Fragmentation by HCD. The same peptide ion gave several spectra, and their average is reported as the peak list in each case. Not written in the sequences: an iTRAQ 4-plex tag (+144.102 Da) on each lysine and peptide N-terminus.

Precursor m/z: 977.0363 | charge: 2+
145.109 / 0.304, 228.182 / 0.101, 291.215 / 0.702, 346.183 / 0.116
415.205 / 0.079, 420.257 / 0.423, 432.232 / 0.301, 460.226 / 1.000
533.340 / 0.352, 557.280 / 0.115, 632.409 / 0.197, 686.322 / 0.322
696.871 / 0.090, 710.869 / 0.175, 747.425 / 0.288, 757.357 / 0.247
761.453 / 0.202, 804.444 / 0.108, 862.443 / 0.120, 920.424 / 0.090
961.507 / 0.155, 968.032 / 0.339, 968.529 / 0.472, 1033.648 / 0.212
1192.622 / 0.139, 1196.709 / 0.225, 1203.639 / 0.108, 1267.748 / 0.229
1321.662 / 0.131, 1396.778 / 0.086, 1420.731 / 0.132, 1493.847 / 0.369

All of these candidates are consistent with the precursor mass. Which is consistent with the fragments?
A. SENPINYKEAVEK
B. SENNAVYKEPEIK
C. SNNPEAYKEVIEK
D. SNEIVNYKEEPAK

Candidate C. Ion types: b and y; matched: 2 for A, 4 for B, 21 for C and 3 for D.

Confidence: 99%
Peaks accounted for:
  145.109 cleaved tag
  291.215 y1
  346.183 b2
  420.257 y2
  432.232 a3
  460.226 b3
  533.340 y3
  557.280 b4
  632.409 y4
  686.322 b5
  710.869 b10^2+
  747.425 y10^2+
  757.357 b6
  761.453 y5
  804.444 y11^2+
  862.443 internal PEAYKE
  920.424 b7
  968.032 precursor-H2O^2+
  968.529 precursor-NH3^2+
  1033.648 y6
  1192.622 b8
  1196.709 y7
  1267.748 y8
  1321.662 b9
  1420.731 b10
  1493.847 y10